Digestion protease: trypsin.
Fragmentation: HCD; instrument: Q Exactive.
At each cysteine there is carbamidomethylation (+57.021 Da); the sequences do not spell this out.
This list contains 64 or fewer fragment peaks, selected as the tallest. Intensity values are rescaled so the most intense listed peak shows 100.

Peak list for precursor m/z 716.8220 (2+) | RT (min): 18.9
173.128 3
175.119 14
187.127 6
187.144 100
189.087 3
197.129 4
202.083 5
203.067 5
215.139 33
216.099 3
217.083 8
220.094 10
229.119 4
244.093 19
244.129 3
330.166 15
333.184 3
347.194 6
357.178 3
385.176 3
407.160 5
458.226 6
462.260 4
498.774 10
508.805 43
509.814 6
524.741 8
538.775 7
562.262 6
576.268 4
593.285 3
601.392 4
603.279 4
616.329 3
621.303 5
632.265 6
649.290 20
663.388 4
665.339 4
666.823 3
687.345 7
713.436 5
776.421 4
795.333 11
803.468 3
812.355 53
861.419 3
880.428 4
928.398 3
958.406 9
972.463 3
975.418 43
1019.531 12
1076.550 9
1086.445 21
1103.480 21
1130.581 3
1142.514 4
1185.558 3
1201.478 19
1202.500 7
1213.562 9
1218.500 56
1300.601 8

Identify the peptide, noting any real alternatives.
TLDQYYSRDASN, 99%

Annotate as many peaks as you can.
{"a2": 187.144, "b2-18": 197.129, "y2-18": 202.083, "y2-17": 203.067, "b2": 215.139, "internal-DQ-28": 216.099, "y2": 220.094, "internal-LD": 229.119, "internal-DQ": 244.093, "b3": 330.166, "internal-LDQ": 357.178, "internal-DQY": 407.160, "b4": 458.226, "y5": 562.262, "b5-18": 603.279, "y6-17": 632.265, "y6": 649.290, "y7-17": 795.333, "y7": 812.355, "y8": 975.418, "y9-17": 1086.445, "y9": 1103.480, "b9": 1142.514, "a10": 1185.558, "y10-17": 1201.478, "b10": 1213.562, "y10": 1218.500}

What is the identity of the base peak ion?
m/z 187.144 corresponds to a2, i.e. the first 2 residues (TL), charge 1+, minus CO.

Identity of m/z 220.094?
The identity of the m/z 220.094 peak is y2: the last 2 residues (SN), charge 1+.

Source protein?
Vacuolar proton pump subunit B (LOC104213056, A0A1U7VEK8, Nicotiana sylvestris), residues 477 to 488 (shared; other genes: 6).

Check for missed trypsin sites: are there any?
1 (after R8).